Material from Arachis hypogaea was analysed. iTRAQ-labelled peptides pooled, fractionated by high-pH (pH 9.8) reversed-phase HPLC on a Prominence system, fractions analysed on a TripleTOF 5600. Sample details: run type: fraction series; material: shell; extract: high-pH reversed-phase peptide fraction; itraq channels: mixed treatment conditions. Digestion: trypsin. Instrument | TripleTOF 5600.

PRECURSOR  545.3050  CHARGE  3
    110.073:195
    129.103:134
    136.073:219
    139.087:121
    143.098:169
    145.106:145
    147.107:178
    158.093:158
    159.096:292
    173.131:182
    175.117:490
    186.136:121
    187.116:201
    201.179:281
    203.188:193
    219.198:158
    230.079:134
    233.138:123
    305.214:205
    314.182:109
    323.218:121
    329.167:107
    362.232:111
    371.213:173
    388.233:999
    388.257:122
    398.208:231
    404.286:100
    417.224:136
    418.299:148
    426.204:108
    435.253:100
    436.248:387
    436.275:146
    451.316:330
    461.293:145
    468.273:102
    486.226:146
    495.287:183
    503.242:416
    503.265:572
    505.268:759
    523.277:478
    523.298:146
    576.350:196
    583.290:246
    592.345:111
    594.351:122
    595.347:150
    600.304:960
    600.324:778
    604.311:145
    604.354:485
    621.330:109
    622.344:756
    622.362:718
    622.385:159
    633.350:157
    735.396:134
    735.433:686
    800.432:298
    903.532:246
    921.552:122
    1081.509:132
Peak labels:
y1	175.117
y4	388.233
y5	503.265
y6	600.304
y8	800.432
b1	436.248
b2	523.277
b3	622.362
b4	735.433
b6	921.552
y1-NH3	158.093
y3-NH3	314.182
y4-NH3	371.213
y5-NH3	486.226
y6-NH3	583.290
b2-H2O	505.268
b3-H2O	604.354
b6-H2O	903.532
a2	495.287
a3	594.351
int(N(deam)GG)	230.079
int(PN(deam)GGV)	426.204
whole tag	305.214
Best hit: (itraq8)-MSVLVSLPN(deam)GGVR (high, 99%)
Modified residues: an iTRAQ 8-plex tag on the N-terminus and deamidation on N9
Explained intensity: 52%
Bonds covered: 10 of 12
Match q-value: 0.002
Residues the ladder does not order: G10-V12